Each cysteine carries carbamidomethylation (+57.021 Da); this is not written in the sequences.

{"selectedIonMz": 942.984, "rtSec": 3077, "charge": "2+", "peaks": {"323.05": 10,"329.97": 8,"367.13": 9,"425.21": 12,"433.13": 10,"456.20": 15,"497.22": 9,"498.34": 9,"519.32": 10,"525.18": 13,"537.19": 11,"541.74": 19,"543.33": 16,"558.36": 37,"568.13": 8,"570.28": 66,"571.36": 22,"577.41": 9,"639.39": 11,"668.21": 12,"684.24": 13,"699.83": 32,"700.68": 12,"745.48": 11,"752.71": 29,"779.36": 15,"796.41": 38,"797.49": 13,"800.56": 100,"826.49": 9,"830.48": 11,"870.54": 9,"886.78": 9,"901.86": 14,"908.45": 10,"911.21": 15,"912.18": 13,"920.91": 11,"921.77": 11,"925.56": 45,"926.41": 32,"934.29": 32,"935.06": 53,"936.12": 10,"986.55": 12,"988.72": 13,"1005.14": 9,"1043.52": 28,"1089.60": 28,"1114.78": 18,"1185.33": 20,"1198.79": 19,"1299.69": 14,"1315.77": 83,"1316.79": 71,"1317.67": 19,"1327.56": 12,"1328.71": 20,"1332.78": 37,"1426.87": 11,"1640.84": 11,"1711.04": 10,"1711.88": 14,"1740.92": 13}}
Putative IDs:
1) RAVNEPETMVAEAVAAAR (90%)
Intensity explained: 38%
Protein's organism: Cutibacterium granulosum
Order taken from the database: R1-E5, P6-E7, T8-E12, V14-R18
Fragment ions: {"y6": 558.36, "b5": 570.28, "b5 isotope": 571.36, "a6": 639.39, "b13++": 699.83, "b7-NH3": 779.36, "b7": 796.41, "b7 isotope": 797.49, "precursor-H2O++": 934.29, "y11": 1089.60, "a12": 1299.69, "y13": 1315.77, "y13 isotope": 1316.79, "b12": 1327.56, "y16-NH3": 1640.84, "y17-NH3": 1711.88}

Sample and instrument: The sample analysed here came from Cutibacterium granulosum DSM 20700. Proteolysis was carried out with trypsin. Precursors were fragmented using CID; instrument: Orbitrap Fusion Lumos. Low-resolution MS/MS; allow 0.5 m/z on fragment masses.